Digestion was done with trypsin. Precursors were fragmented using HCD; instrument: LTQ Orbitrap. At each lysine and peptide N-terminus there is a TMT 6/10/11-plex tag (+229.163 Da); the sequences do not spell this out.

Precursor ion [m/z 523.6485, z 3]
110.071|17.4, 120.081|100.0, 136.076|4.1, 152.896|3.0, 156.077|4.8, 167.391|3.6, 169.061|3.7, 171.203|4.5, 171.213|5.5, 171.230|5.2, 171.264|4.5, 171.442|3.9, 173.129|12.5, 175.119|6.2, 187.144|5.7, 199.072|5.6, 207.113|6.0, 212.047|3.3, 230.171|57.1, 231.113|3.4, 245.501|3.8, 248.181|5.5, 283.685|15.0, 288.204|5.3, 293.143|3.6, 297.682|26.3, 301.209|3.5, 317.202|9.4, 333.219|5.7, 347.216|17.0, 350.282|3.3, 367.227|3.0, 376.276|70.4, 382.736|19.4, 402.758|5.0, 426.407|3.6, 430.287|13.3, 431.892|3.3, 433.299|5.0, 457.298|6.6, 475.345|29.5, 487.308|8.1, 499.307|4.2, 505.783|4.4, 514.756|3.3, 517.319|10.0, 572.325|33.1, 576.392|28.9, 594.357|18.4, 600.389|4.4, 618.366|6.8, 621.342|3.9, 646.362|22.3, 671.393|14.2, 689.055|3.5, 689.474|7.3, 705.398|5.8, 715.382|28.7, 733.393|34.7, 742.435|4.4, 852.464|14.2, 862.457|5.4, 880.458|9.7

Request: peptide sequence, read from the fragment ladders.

For the precursor at m/z 523.6485 in charge state 3+, the neutral mass is 1567.924 Da.

y ions: C-terminus first, starting mass water plus a proton (19.018):
y1 376.276: +357.258 = K(+229.16)
y2 475.345: +99.069 = V
y3 576.392: +101.047 = T
y4 689.474: +113.082 = L/I
Intact peptide (MH+) less the final y ion: 879.46 = an unresolved gap

Starting from a proton (1.007), the b series reads from the N-terminus:
b1 317.202: +316.195 = S with the terminal +229.16
b2 430.287: +113.085 = L/I
b3 517.319: +87.032 = S
b4 646.362: +129.043 = E
b5 733.393: +87.031 = S
b6 880.458: +147.065 = F

The spectrum is assigned to SISESFLTVK, calculated mass 1567.923 Da. Note that the steps do not separate L from I.

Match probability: 0.99
Fragment annotation:
imm. F 120.081
whole tag 230.171
b1 317.202
y1 376.276
b2 430.287
y2 475.345
b3-H2O 499.307
b3 517.319
y3 576.392
a4 618.366
b4 646.362
y4 689.474
a5 705.398
b5-H2O 715.382
b5 733.393
a6 852.464
b6-H2O 862.457
b6 880.458